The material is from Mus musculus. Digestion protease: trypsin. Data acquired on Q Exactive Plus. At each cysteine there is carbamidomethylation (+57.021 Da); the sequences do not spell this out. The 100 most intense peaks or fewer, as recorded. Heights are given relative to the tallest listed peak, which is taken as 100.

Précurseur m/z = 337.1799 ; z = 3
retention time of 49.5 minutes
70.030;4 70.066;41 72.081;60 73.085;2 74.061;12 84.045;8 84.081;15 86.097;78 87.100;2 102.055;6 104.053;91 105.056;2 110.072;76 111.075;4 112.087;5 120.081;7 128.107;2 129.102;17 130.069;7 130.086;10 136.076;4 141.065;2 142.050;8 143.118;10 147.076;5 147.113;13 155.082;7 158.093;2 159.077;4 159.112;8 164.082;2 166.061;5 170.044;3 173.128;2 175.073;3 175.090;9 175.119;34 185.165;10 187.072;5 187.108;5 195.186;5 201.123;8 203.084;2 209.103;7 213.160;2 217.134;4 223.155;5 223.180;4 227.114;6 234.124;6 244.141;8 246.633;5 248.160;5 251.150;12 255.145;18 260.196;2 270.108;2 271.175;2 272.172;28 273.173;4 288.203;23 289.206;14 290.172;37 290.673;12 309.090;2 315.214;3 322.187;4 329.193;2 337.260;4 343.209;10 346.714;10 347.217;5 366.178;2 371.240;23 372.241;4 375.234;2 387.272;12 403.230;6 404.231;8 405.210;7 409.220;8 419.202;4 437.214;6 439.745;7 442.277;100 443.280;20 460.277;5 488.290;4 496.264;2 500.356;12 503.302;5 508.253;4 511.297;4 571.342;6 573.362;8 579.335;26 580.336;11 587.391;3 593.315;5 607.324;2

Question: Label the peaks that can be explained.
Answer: 175.119 y1, 272.172 y2, 371.240 y3, 442.277 y4, 579.335 y5, 290.172 y5++, 346.714 y6++, 404.231 y7++, 439.745 y8++, 203.084 b2, 158.093 y1-NH3, 255.145 y2-NH3, 175.090 a2, 159.077 internal-AD-CO, 187.072 internal-AD, 209.103 internal-HA, 223.155 internal-LH-CO, 251.150 internal-LH, 322.187 internal-LHA, 366.178 internal-DLH, 437.214 internal-ADLH, 70.066 Imm-P, 72.081 Imm-V, 86.097 Imm-L/I, 104.053 Imm-M, 110.072 Imm-H, 112.087 Imm-R-NH3, 73.085 Imm-V isotope, 87.100 Imm-L/I isotope, 105.056 Imm-M isotope, 111.075 Imm-H isotope, 273.173 y2 isotope, 290.673 y5++ isotope, 347.217 y6++ isotope, 372.241 y3 isotope, 443.280 y4 isotope, 580.336 y5 isotope

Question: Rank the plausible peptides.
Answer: MADLHAVPR (prob. 99%)

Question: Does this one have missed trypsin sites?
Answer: Missed cleavages: none.

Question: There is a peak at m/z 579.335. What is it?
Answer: m/z 579.335 represents y5, namely the last 5 residues (HAVPR), charge 1+.

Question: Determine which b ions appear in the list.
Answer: b2.

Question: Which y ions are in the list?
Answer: y1, y2, y3, y4, y5, y6, y7 and y8.